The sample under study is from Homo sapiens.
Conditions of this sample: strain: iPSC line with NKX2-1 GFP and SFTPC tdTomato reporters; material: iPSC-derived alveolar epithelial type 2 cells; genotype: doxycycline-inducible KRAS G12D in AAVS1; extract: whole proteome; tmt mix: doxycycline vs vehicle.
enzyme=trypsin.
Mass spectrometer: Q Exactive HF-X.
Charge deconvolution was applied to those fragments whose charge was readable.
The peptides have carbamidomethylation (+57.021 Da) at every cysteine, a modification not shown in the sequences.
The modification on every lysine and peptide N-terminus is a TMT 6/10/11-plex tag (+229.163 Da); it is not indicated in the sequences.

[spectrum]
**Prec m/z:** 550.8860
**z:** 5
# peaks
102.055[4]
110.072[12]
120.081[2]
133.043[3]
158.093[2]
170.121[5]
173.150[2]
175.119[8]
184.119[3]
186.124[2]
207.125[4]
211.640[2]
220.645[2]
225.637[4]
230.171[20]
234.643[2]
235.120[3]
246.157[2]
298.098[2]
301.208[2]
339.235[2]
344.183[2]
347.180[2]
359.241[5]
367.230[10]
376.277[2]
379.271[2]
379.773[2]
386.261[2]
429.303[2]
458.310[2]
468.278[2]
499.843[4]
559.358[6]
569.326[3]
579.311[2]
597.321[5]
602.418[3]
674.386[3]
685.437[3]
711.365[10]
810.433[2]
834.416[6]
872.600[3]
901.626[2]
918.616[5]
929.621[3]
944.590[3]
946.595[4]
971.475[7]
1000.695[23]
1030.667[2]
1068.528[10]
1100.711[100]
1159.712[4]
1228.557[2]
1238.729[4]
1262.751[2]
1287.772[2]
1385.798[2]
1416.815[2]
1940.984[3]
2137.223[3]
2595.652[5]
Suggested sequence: HTENVAKFHCPHCDTVIAR (confident)
Modified residues: only the fixed ones | Elemental formula: C113[13C]8H190N34[15N]2O33S2 | Precursor mass error: -0.4 ppm | Explained intensity: 42% | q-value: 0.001 | Protein match: Transcriptional repressor CTCF (CTCF, P49711) | Residues: 430-448 | Measured neutral mass: 2749.394 Da
Peaks accounted for: y1+ = 175.119, y2+ = 246.157, y3+ = 359.241, y4+ = 458.310, y5+ = 559.358, y6+ = 674.386, y7+ = 834.416, y8+ = 971.475, y9+ = 1068.528, y10+ = 1228.557, y14+ = 1940.984, b1+ = 367.230, b1++ = 184.119, b2+ = 468.278, b2++ = 234.643, b3+ = 597.321, b4+ = 711.365, b5+ = 810.433, b7+ = 1238.729, b8+ = 1385.798, y1-NH3+ = 158.093, b2-H2O++ = 225.637, b3-H2O+ = 579.311, b4-H2O++ = 347.180, a1+ = 339.235, a3+ = 569.326, immonium E = 102.055, immonium H = 110.072, immonium F = 120.081, immonium C(cam) = 133.043, cleaved tag = 230.171